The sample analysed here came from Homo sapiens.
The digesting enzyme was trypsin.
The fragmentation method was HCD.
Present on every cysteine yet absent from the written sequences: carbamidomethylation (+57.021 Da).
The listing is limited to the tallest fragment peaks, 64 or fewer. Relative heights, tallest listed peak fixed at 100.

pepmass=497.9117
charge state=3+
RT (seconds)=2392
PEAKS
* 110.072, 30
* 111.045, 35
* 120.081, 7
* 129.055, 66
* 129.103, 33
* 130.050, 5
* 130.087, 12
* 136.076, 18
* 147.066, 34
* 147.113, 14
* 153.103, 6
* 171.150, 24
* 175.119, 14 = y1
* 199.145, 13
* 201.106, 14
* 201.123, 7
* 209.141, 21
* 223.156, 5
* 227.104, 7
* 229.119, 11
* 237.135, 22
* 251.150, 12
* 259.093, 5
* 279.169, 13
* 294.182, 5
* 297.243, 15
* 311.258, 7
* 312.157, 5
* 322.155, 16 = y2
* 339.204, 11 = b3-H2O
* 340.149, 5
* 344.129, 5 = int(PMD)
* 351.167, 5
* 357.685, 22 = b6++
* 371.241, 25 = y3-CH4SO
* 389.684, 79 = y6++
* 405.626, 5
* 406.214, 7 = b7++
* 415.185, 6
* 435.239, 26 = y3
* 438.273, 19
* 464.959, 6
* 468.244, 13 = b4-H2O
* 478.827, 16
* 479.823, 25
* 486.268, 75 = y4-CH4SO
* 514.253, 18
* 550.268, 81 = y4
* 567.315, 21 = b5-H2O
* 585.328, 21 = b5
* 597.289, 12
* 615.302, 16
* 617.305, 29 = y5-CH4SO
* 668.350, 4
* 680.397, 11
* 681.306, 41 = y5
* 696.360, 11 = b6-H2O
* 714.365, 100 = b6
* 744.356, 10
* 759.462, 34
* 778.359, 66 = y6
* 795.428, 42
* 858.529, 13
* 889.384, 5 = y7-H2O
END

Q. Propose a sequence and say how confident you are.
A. VKEEVEPMDIM[+15.9949]R 99%